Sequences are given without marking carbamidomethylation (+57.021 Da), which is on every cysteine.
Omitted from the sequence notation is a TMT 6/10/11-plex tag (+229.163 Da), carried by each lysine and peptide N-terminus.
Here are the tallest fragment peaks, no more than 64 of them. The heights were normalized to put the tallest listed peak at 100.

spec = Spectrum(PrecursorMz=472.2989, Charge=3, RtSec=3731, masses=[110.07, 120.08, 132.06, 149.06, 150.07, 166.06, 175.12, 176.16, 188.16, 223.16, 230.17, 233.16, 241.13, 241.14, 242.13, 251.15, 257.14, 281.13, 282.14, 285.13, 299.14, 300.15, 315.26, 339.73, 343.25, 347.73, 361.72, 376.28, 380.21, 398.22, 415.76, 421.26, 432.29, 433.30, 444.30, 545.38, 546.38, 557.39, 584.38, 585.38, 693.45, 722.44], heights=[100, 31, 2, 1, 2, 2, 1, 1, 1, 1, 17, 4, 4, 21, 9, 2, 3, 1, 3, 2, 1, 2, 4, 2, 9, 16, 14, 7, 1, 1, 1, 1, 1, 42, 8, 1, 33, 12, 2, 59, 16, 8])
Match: LELHFLGK (0.99)
Mods: only the fixed ones
Error: -0.1 ppm
Bonds covered: 6 of 7
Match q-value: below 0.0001
Annotation: 110.07 (imm(H)), 120.08 (imm(F)), 223.16 (internal LH-CO), 230.17 (tag ion), 251.15 (internal LH), 257.14 (internal HF-CO), 285.13 (internal HF), 315.26 (a1), 343.25 (b1), 361.72 (b4 2+), 376.28 (y1), 398.22 (internal LHF), 415.76 (y5 2+), 433.30 (y2), 444.30 (a2), 546.38 (y3), 557.39 (a3), 585.38 (b3), 693.45 (y4), 722.44 (b4)

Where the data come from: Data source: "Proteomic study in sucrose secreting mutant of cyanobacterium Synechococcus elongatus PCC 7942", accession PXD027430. The biological source of the sample is Synechococcus elongatus PCC 7942 = FACHB-805. Sample details: strain: PCC 7942. Proteolysis: trypsin. Data acquired on Q Exactive HF.